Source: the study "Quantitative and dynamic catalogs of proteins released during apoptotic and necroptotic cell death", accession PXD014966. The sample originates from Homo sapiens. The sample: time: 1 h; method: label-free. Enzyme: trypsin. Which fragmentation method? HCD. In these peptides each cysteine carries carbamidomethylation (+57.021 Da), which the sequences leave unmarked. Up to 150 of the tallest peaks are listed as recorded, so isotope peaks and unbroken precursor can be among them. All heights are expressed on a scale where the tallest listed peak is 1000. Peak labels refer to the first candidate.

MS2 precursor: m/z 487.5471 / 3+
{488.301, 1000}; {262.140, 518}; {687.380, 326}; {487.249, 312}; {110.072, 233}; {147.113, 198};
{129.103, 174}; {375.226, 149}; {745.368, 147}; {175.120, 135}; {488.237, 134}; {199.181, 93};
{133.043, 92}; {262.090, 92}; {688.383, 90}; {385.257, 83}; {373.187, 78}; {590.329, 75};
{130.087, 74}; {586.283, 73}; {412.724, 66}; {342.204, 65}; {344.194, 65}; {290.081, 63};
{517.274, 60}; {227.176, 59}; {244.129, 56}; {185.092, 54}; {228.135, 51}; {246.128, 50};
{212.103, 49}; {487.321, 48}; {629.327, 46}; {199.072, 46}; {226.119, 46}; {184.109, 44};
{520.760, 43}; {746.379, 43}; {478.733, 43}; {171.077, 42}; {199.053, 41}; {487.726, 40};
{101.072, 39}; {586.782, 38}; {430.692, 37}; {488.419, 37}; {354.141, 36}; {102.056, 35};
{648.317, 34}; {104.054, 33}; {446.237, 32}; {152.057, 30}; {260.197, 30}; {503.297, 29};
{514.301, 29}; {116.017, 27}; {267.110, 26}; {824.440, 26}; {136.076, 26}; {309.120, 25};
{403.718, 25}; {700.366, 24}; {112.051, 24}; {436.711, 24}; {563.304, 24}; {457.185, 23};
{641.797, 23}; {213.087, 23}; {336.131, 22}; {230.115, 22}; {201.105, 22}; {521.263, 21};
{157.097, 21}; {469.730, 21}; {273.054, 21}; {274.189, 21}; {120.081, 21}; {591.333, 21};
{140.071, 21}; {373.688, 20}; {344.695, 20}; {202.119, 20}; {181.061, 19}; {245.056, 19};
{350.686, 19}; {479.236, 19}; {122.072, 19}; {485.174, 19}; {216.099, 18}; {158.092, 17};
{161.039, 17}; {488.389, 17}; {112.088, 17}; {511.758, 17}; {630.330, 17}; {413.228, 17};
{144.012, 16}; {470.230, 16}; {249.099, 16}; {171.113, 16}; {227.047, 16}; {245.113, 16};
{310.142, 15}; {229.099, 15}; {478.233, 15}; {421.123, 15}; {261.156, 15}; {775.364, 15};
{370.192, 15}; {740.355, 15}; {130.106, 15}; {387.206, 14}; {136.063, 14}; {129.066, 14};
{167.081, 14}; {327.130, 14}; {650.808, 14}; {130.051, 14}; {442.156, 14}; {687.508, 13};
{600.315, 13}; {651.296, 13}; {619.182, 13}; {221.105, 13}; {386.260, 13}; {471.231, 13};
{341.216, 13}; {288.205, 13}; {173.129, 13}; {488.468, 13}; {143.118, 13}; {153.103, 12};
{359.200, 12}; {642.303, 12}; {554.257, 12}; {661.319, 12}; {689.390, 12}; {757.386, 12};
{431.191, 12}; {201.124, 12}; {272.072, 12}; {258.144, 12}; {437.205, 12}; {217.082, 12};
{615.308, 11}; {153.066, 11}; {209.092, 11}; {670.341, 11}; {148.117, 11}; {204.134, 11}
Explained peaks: [(101.072, "imm. Q"), (102.056, "imm. E"), (104.054, "imm. M"), (110.072, "imm. H"), (112.088, "imm. R-NH3"), (133.043, "a1"), (158.092, "y1-NH3"), (175.120, "y1"), (262.090, "a2"), (272.072, "b2-H2O"), (274.189, "y2"), (290.081, "b2"), (336.131, "int(SEH-H2O)"), (344.194, "y6²⁺"), (344.695, "y6²⁺ M+1"), (354.141, "int(SEH)"), (403.718, "y7-H2O²⁺"), (412.724, "y7²⁺"), (413.228, "y7²⁺ M+1"), (421.123, "b3"), (503.297, "y4"), (511.758, "y9-H2O²⁺"), (520.760, "y9²⁺"), (521.263, "y9²⁺ M+1"), (586.283, "y10²⁺"), (586.782, "y10²⁺ M+1"), (590.329, "y5"), (591.333, "y5 M+1"), (619.182, "b5-H2O"), (641.797, "y11-H2O²⁺"), (642.303, "y11-H2O²⁺ M+1"), (650.808, "y11²⁺"), (687.380, "y6"), (688.383, "y6 M+1"), (689.390, "y6 M+2"), (824.440, "y7")]
Ranking:
  CEMSEHPSQTVR (confidence 0.99)
PTMs: only the fixed ones
Elemental formula: C57H93N19O22S2
Theoretical neutral mass: 1459.6184 Da
Mass error: +0.7 ppm
Matched intensity: 26%
Cleavages seen: 9 of 11
Protein match: Leucine-rich repeat flightless-interacting protein 1 (LRRFIP1, Q32MZ4)
Location: 750-761
Precursor neutral mass: 1459.619 Da
Residues whose order the peaks leave open: S4-E5, Q9-T10